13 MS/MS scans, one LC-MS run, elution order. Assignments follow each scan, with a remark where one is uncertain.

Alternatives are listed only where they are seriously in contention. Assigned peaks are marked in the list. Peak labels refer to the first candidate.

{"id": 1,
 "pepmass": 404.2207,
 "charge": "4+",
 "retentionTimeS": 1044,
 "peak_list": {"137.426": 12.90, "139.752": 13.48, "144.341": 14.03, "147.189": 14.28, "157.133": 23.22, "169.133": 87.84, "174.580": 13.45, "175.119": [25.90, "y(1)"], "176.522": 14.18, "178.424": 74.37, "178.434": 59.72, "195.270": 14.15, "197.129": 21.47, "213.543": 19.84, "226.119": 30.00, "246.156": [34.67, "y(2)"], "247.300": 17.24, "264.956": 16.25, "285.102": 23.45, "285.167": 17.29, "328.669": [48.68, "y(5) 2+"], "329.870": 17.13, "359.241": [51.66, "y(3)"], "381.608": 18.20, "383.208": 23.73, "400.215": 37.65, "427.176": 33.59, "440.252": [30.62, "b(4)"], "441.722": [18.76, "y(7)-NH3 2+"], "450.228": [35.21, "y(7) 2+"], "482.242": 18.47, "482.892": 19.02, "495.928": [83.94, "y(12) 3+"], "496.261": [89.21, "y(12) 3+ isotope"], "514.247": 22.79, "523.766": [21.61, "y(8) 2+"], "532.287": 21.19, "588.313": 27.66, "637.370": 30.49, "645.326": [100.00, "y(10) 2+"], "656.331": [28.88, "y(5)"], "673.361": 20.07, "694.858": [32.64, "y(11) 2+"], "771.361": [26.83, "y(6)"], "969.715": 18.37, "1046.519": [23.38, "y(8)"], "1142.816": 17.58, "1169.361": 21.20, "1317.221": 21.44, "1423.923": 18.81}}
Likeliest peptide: KPVDKFKDC(cam)HLAR
How sure: near certain
Mass error: +1.8 ppm; Explained intensity: 43%; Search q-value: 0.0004; Protein match: Lactotransferrin (LTF, P02788); Species: Homo sapiens; Observed mass: 1612.854 Da

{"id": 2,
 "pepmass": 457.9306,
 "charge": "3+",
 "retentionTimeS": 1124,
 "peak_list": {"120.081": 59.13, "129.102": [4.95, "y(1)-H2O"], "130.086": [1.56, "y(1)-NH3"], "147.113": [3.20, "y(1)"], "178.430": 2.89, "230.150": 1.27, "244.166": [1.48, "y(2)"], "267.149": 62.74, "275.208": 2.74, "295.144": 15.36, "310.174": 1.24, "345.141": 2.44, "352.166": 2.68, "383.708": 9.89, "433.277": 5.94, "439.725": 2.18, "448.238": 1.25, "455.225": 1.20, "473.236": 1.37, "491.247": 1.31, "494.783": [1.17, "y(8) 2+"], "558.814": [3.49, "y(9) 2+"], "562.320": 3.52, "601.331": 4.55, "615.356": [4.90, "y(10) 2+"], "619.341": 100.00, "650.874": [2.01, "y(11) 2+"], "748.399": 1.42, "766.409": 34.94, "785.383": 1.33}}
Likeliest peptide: AAIQALRKM(ox)EPK
How sure: very likely
Mass error: -0.3 ppm; Explained intensity: 7%; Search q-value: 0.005; Protein match: Apolipoprotein B-100 (APOB, P04114); Species: Homo sapiens; Observed mass: 1370.770 Da
Likely co-fragmented peptide: FFGEGTKK/2 at m/z 457.24, with y(2) 275.208, b(2) 295.144, b(3) 352.166, y(4) 433.277, y(5) 562.320, y(6) 619.341, y(7) 766.409

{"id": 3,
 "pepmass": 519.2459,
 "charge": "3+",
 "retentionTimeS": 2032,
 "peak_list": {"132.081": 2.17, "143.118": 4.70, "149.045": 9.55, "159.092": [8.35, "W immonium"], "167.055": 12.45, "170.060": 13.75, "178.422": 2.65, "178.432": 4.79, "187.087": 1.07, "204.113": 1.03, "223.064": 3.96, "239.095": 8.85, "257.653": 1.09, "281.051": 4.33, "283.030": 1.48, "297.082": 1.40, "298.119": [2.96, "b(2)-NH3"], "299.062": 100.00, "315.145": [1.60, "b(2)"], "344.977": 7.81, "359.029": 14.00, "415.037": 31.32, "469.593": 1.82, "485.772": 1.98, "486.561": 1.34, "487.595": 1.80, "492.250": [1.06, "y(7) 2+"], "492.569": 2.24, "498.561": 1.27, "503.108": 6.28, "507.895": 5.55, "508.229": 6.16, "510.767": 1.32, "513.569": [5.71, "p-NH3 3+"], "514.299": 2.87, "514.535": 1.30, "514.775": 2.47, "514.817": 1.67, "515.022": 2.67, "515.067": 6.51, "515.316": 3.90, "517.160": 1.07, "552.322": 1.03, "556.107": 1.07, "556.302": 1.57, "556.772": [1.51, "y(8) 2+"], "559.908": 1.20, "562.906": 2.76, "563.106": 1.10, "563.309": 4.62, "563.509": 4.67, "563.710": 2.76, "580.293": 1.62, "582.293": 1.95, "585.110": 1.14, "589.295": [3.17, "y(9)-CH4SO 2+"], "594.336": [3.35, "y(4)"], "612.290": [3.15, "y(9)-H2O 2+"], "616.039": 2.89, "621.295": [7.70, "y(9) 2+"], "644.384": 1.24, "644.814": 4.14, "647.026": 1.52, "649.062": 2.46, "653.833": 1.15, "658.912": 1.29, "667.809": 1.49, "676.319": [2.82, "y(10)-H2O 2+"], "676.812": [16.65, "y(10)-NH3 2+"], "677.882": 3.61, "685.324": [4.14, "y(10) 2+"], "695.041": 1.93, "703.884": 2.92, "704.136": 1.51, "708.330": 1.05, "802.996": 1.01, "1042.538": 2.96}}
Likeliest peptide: WQEEM(ox)ELYRQK
How sure: very likely
Mass error: +1.4 ppm; Explained intensity: 16%; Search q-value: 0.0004; Protein match: Apolipoprotein A-I (APOA1, P02647); Species: Homo sapiens; Observed mass: 1554.716 Da

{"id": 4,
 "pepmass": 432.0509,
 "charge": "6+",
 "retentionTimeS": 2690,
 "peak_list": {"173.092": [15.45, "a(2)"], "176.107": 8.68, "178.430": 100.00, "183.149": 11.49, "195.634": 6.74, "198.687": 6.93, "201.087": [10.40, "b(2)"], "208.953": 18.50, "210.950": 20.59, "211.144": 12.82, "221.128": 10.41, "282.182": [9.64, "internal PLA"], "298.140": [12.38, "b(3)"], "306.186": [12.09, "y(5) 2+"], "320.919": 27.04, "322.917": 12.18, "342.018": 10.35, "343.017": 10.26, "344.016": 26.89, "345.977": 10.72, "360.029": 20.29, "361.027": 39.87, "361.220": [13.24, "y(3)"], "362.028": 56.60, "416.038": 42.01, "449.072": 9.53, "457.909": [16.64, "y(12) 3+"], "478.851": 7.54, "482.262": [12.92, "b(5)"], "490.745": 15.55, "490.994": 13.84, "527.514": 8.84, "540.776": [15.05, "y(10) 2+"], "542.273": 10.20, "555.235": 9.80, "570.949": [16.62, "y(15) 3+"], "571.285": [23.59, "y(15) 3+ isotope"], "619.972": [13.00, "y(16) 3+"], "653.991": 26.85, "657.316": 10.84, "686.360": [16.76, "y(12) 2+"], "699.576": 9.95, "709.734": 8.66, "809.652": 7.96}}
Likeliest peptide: AEPLAFTFSHDYKGSTSHHLVSR
How sure: very likely
Mass error: +0.1 ppm; Explained intensity: 24%; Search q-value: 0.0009; Protein match: Apolipoprotein B-100 (APOB, P04114); Species: Homo sapiens; Observed mass: 2586.262 Da

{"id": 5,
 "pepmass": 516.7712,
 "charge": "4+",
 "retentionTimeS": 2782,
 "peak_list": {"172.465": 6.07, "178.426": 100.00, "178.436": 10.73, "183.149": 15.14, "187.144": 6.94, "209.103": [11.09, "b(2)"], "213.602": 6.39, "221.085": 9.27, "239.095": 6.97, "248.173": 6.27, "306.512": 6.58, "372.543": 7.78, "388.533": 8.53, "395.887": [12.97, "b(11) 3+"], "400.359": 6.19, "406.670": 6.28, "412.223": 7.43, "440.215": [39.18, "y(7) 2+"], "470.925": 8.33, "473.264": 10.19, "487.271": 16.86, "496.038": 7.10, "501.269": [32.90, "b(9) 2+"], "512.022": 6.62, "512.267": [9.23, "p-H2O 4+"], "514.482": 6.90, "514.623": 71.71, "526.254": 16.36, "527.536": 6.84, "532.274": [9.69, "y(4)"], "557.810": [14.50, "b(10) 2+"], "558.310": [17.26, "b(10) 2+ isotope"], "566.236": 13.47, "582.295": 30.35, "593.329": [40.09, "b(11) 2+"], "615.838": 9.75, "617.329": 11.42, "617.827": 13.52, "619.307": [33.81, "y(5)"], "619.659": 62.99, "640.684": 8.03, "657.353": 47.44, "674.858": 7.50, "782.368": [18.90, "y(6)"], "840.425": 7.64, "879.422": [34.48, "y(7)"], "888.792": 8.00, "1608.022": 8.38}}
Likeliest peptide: AHVDALRTHLAPYSDELR
How sure: very likely
Mass error: +0.4 ppm; Explained intensity: 32%; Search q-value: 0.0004; Protein match: Apolipoprotein A-I (APOA1, P02647); Species: Homo sapiens; Observed mass: 2063.056 Da

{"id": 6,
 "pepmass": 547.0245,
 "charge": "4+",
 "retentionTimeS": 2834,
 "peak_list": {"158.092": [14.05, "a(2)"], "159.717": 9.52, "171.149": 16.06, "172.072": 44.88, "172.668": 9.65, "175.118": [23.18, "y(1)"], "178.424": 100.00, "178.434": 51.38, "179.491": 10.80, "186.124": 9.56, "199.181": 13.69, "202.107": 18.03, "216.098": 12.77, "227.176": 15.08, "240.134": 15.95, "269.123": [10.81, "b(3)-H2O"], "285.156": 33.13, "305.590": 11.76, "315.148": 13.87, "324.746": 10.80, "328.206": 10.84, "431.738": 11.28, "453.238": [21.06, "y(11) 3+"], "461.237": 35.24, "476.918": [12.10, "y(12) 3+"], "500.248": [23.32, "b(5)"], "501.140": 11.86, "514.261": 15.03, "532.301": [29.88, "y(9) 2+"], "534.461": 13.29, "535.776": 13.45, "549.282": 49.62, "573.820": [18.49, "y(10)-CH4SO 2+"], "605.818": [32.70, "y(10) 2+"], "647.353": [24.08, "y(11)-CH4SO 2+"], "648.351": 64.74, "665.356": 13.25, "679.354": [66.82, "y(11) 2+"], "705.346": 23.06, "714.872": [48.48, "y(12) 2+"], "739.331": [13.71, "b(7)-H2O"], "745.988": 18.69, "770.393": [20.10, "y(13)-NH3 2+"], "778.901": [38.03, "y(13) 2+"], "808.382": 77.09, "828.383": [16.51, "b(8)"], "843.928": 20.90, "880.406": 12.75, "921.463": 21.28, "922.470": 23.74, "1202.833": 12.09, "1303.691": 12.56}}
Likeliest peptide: NATNVEQAFM(ox)TM(ox)AAEIKKR
How sure: very likely
Mass error: +1.0 ppm; Explained intensity: 33%; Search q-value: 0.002; Protein match: Ras-related protein Rab-1B (RAB1B, Q9H0U4); Species: Homo sapiens; Observed mass: 2184.069 Da
Likely co-fragmented peptide: GNLC(cam)VNLM(ox)R/2 at m/z 546.77, with b(2) 172.072, b(3) 285.156, y(4) 549.282, y(5) 648.351, y(6) 808.382, y(7) 921.463

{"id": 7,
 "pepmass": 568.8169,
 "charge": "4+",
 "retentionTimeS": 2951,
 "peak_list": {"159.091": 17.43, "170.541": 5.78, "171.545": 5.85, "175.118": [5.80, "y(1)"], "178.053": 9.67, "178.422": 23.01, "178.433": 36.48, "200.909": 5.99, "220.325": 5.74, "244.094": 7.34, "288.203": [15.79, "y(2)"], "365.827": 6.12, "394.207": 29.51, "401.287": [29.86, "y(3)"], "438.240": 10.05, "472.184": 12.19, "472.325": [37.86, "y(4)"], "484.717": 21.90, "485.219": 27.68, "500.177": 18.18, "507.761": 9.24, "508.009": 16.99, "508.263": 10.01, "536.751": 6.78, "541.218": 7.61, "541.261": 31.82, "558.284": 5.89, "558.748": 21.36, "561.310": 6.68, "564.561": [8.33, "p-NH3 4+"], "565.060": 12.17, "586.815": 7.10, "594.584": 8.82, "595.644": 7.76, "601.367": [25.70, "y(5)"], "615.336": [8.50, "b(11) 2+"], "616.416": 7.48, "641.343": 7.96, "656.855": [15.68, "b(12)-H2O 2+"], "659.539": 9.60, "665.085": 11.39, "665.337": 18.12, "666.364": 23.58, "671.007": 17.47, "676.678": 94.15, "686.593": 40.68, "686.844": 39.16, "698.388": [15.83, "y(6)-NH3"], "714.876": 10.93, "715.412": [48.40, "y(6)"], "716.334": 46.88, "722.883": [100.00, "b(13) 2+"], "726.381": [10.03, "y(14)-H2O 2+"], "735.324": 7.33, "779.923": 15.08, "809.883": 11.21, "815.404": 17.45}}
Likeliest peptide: RYIEKIQPSGGTNINEALLR
How sure: very likely
Mass error: +2.2 ppm; Explained intensity: 29%; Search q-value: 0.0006; Protein match: Inter-alpha-trypsin inhibitor heavy chain H2 (ITIH2, P19823); Species: Homo sapiens; Observed mass: 2271.238 Da

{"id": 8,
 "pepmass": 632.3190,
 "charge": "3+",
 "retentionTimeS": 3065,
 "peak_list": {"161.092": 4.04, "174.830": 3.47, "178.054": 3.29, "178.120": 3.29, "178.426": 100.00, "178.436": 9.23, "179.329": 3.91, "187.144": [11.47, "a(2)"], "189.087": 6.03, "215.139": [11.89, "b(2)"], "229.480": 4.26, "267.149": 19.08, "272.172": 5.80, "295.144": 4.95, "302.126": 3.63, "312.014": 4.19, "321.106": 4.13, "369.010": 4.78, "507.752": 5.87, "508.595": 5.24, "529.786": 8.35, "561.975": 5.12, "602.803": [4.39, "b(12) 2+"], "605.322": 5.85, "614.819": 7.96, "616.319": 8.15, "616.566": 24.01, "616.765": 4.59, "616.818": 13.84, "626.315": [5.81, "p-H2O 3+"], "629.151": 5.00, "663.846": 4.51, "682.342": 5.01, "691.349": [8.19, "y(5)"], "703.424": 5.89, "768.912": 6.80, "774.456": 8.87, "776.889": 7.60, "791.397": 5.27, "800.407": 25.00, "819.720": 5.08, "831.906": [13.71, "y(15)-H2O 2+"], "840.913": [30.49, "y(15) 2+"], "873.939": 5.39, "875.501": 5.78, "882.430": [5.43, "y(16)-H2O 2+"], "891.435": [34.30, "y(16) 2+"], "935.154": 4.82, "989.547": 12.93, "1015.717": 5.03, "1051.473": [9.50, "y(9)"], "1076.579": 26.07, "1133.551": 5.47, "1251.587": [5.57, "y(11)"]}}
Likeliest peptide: ITEATKTVGSDTFYSFK
How sure: very likely
Mass error: -0.4 ppm; Explained intensity: 25%; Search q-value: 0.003; Protein match: Kininogen-1 (KNG1, P01042); Species: Homo sapiens; Observed mass: 1893.935 Da

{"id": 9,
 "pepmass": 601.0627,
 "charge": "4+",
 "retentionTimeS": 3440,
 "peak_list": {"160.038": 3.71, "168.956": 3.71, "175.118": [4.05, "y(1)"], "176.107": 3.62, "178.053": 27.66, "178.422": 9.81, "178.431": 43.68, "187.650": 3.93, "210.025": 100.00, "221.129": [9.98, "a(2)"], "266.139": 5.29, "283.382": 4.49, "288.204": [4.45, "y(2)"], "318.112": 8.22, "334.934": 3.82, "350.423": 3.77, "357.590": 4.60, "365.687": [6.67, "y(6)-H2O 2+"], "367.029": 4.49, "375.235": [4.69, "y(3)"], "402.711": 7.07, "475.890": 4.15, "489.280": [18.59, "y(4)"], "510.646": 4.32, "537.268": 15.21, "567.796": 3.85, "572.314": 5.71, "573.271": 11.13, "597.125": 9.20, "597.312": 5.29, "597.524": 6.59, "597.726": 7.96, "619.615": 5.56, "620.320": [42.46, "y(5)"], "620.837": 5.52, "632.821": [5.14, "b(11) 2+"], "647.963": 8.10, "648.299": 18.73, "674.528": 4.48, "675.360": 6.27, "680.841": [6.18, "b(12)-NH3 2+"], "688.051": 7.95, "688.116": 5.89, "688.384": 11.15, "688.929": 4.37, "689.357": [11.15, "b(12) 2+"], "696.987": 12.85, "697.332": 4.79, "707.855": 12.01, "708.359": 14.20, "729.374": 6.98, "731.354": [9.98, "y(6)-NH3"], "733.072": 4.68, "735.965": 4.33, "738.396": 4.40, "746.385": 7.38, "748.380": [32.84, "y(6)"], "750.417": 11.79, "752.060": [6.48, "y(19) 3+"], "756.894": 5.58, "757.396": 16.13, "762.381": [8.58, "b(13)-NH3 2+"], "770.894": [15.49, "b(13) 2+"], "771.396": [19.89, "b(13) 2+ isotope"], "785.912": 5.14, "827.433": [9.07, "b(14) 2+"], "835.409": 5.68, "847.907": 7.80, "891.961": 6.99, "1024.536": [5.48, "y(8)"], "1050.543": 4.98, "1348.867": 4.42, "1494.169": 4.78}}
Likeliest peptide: FTISRDNSKNTLYLQMNSLR
How sure: near certain
Mass error: -0.1 ppm; Explained intensity: 29%; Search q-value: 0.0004; Observed mass: 2400.222 Da

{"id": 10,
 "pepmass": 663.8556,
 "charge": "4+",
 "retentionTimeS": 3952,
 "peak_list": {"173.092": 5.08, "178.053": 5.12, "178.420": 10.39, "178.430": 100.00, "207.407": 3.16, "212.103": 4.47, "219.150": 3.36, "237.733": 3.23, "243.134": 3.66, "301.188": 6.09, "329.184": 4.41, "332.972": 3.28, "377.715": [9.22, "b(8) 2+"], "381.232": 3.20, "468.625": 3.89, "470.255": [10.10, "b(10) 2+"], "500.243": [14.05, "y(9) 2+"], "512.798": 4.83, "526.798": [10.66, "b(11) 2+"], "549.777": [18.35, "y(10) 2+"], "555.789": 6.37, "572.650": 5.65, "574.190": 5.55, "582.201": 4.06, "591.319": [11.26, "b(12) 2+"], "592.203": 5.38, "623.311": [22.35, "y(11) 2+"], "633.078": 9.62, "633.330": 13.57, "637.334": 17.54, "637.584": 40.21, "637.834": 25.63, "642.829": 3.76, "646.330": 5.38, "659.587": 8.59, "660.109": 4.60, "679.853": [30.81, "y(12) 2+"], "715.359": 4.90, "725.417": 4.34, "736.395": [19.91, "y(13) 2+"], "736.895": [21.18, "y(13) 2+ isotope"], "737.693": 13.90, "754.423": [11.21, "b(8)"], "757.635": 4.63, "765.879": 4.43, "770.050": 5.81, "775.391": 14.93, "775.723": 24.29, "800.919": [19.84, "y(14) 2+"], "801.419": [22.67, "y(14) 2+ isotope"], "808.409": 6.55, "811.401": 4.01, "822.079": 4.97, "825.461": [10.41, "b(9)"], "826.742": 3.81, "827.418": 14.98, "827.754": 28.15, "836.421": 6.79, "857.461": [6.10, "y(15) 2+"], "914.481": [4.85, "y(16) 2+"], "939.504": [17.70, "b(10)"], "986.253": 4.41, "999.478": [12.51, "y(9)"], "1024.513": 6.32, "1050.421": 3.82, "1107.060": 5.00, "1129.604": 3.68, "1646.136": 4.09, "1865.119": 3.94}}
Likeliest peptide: TVRTPGAAANLELIFVGPQHAGNYR
How sure: very likely
Mass error: +0.0 ppm; Explained intensity: 35%; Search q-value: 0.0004; Protein match: Alpha-1B-glycoprotein (A1BG, P04217); Species: Homo sapiens; Observed mass: 2651.393 Da

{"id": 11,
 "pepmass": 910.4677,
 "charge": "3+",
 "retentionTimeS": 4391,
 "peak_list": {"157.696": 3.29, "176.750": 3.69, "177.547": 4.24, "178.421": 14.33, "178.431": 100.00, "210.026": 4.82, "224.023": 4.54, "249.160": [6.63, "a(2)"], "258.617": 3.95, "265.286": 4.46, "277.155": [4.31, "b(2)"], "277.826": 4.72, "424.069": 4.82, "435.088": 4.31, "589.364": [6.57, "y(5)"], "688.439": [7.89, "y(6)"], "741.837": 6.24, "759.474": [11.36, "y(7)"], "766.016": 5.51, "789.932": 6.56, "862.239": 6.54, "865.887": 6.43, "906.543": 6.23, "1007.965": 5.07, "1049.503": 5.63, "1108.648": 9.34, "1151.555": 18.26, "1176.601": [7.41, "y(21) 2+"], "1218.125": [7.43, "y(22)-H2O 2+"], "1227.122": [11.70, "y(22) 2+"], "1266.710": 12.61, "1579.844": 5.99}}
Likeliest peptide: YLTWASRQEPSQGTTTYAVTSILR
How sure: toss-up
Observed mass: 2728.381 Da

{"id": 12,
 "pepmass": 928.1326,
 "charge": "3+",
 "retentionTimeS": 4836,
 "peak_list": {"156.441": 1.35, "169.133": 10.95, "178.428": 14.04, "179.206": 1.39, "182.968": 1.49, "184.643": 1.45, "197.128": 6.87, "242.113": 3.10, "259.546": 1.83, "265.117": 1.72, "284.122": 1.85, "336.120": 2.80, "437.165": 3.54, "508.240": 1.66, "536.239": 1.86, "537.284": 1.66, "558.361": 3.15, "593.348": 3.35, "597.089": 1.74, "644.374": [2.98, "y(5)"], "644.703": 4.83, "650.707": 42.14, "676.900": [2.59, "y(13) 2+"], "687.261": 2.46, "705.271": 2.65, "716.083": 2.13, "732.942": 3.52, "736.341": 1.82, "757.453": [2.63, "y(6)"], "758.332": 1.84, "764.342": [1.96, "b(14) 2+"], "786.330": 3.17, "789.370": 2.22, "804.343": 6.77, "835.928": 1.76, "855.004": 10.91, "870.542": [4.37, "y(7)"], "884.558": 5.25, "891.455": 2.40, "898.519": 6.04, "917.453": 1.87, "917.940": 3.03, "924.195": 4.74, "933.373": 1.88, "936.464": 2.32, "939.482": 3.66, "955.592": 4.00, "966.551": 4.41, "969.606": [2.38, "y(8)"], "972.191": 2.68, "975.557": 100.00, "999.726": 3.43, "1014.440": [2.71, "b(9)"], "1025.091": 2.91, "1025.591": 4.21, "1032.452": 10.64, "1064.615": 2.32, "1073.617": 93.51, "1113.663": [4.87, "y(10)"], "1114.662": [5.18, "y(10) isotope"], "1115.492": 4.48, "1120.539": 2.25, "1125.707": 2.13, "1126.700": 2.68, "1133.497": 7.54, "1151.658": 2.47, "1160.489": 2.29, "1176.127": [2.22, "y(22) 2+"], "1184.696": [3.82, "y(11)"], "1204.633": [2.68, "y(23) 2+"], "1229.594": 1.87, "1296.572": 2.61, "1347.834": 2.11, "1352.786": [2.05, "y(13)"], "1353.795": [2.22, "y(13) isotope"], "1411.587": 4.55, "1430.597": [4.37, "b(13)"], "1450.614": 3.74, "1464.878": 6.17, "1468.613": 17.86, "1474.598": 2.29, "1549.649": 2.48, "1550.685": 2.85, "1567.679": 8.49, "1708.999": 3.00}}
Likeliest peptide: DC(cam)VGPEVEKAC(cam)ANPAAGSVILLENLR
How sure: very likely
Mass error: -1.1 ppm; Explained intensity: 9%; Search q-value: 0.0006; Protein match: Phosphoglycerate kinase 1 (PGK1, P00558); Species: Homo sapiens; Observed mass: 2781.376 Da
Likely co-fragmented peptide: EEGPYEVEVTYDGVPVPGSPFPLEAVAPTKPSKVK/4 at m/z 928.98, with y(5) 558.361, b(6) 705.271, b(7) 804.343, y(8) 884.558, y(9) 955.592, b(9) 1032.452, b(10) 1133.497, b(12) 1411.587, y(14) 1464.878, b(13) 1468.613, b(14) 1567.679, y(16) 1708.999

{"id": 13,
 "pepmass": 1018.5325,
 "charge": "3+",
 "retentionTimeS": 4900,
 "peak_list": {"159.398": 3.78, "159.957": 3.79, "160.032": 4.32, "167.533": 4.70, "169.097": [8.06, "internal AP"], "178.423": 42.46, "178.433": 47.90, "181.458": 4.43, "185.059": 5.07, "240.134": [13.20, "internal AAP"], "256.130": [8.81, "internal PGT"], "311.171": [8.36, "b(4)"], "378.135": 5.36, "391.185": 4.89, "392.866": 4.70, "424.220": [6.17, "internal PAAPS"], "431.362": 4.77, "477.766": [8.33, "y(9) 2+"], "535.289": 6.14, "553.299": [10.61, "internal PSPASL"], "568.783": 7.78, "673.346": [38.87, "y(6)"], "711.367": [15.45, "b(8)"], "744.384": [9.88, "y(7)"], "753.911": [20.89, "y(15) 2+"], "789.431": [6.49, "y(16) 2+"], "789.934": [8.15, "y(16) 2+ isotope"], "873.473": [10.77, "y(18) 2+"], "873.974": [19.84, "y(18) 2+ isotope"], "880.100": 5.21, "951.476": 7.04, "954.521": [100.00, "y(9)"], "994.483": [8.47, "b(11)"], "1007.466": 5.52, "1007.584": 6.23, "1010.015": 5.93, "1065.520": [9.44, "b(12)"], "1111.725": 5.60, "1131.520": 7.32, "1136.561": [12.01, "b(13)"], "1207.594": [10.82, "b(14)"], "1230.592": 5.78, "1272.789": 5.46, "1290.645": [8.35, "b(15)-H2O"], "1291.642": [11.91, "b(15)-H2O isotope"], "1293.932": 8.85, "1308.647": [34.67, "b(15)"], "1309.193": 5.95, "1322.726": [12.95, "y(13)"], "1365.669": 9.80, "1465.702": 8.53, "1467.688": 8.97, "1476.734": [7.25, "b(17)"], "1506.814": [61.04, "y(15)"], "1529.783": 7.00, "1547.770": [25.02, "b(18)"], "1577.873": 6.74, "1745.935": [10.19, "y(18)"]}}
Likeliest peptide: AAAPGTLEPDAAAATPAAPSPASLPLAPGC(cam)ALR
How sure: very likely
Mass error: +3.4 ppm; Explained intensity: 66%; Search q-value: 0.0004; Protein match: Refilin-B (RFLNB, Q8N5W9); Species: Homo sapiens; Observed mass: 3052.576 Da

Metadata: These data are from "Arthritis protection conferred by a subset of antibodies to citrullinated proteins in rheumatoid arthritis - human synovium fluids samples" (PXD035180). This sample is of Homo sapiens origin. The sample: material: synovial fluid, immunoprecipitated; clinical group: rheumatoid arthritis. The digesting enzyme was trypsin. Acquisition details: instrument Orbitrap Fusion Lumos, fragmentation HCD.